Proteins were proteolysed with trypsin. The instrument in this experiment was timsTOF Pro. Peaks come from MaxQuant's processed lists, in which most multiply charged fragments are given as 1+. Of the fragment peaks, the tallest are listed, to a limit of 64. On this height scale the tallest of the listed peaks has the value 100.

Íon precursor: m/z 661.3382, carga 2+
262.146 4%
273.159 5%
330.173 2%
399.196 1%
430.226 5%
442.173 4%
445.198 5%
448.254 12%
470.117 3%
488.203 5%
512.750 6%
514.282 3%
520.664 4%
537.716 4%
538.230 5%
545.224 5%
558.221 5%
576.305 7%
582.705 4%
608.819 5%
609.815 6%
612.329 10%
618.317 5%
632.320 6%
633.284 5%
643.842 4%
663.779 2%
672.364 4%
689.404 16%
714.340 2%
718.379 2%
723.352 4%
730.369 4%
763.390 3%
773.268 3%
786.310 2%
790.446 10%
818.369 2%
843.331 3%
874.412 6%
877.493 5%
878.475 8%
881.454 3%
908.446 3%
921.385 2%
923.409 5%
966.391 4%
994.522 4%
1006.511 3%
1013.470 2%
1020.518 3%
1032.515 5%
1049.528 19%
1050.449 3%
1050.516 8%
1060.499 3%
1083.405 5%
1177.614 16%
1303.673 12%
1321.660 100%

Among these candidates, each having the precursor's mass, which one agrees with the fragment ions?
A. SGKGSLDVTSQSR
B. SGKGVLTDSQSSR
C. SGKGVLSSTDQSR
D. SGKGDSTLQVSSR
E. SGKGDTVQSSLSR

Option D.

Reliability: 99%
Fragment assignments:
b3 273.159
b4 330.173
internal STLQ 430.226
b5 445.198
y4 448.254
y5 576.305
y12-H2O²⁺ 608.819
b7 633.284
y6-NH3 672.364
y6 689.404
y7 790.446
b9 874.412
y10-NH3 1032.515
y10 1049.528
y11 1177.614